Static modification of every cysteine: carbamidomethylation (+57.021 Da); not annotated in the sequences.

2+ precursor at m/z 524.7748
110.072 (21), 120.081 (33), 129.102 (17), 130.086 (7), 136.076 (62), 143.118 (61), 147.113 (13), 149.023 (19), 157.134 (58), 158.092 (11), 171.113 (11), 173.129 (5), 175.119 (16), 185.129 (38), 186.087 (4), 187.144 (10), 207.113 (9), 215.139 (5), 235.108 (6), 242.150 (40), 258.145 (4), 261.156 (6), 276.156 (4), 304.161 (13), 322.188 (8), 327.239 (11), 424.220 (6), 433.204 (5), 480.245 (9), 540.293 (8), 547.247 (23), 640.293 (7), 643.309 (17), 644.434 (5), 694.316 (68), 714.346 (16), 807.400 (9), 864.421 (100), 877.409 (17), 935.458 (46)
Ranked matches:
1) LAGLFNEQ[Deamidated]R - very strong, 99%
PTMs: deamidation on Q8
Precursor mass error: +0.1 ppm
From protein: Hypoxia up-regulated protein 1 (HYOU1, Q9Y4L1)
Taxon: Homo sapiens
Observed mass: 1047.535 Da
Stretches of unproven order: none
Assignments:
864.421 y7
694.316 y5
143.118 internal GL-28
157.134 a2
935.458 y8
242.150 b3
185.129 b2
120.081 imm(F)
547.247 y4
175.119 y1
304.161 y2
158.092 y1-17
171.113 internal GL
807.400 y6
433.204 y3

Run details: The sample derives from Homo sapiens. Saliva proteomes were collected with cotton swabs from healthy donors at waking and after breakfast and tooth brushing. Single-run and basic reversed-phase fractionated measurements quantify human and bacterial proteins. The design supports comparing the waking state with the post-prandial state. The sample: material: saliva; clinical group: healthy; fraction: 6. enzyme=trypsin. Fragmented using HCD.